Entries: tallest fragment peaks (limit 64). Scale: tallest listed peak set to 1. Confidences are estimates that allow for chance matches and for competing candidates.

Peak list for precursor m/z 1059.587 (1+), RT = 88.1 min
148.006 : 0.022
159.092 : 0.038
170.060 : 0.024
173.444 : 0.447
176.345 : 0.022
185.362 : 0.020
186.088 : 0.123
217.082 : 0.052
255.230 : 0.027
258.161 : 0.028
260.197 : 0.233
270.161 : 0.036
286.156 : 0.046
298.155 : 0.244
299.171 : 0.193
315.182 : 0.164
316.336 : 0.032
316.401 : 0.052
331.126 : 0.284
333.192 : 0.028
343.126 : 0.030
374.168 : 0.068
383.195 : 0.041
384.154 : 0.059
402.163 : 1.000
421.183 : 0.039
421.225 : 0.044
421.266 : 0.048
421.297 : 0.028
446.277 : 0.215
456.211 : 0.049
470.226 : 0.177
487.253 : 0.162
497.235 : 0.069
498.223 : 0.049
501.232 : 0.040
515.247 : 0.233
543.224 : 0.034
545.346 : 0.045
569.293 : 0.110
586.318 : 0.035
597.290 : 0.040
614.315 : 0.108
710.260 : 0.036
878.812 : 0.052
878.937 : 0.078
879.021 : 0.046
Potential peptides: {"SENAIVWKI": "99%"}
PTMs: none; Calculated mass: 1058.5760 Da; Intensity explained: 64%; Bonds covered: 6 of 8; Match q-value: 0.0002
What each peak is:
159.09,imm. W
186.09,int(NA)
217.08,b2
258.16,int(VW-CO)
260.20,y2
286.16,int(VW)
299.17,int(NAI)
315.18,int(WK)
331.13,b3
374.17,a4
384.15,b4-H2O
402.16,b4
446.28,y3
487.25,a5
497.24,b5-H2O
498.22,b5-NH3
515.25,b5
545.35,y4
586.32,a6
597.29,b6-NH3
614.32,b6

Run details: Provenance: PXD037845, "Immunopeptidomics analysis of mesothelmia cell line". Material from Homo sapiens was analysed. No protease step here; the peptides were measured undigested. MS used: Orbitrap Fusion.